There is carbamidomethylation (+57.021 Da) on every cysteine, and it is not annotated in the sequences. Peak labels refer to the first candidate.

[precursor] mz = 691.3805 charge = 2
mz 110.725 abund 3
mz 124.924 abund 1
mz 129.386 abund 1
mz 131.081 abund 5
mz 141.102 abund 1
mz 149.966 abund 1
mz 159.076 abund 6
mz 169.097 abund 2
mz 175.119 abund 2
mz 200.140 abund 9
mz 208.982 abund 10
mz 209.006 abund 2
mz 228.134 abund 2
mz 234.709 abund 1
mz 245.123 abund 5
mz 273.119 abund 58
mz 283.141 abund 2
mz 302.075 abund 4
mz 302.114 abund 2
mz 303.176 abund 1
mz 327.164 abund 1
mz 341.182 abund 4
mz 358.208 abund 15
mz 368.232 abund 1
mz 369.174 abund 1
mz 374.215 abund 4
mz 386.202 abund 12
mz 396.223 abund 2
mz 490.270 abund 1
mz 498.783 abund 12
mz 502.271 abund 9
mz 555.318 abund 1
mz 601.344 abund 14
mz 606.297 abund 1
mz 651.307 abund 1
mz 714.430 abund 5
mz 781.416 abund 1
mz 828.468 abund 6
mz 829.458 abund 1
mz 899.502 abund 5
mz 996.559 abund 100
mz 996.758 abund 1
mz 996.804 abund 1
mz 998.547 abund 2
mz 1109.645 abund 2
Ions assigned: y1 175.119, y2 303.176, y3 374.215, y4 502.271, y5 601.344, y6 714.430, y7 828.468, y8 899.502, y9 996.559, y9++ 498.783, y10 1109.645, y10++ 555.318, b2 159.076, b3 273.119, b4 386.202, b8 781.416, y9-NH3++ 490.270, b4-NH3 369.174, b7-NH3 651.307, a2 131.081, a3 245.123, a4 358.208, int(PA-CO) 141.102, int(PA) 169.097, int(NL-CO) 200.140, int(NL) 228.134, int(PAN) 283.141, int(ANLP) 396.223
Peptide: SANLPANIVQAQR [confident, 99%]
Monoisotopic mass: 1380.7474 Da
Explained intensity: 88%
Backbone bonds with an ion: 11 of 12
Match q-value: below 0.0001
Protein: 6-phosphogluconate dehydrogenase, decarboxylating (BSQ49_07235, A0A3Q8CDJ1)
Protein positions: 436-448
Measured neutral mass: 1380.746 Da

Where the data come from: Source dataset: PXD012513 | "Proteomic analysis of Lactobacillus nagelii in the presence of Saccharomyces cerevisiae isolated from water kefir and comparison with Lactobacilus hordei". Sample details: organism: Liquorilactobacillus hordei; strain: TMW 1.1822; material: whole culture cells; treatment: none (single culture); time: 10 hour; medium: water kefir medium. The digest was prepared with trypsin. For these measurements the instrument was Q Exactive HF and fragmentation was done by HCD.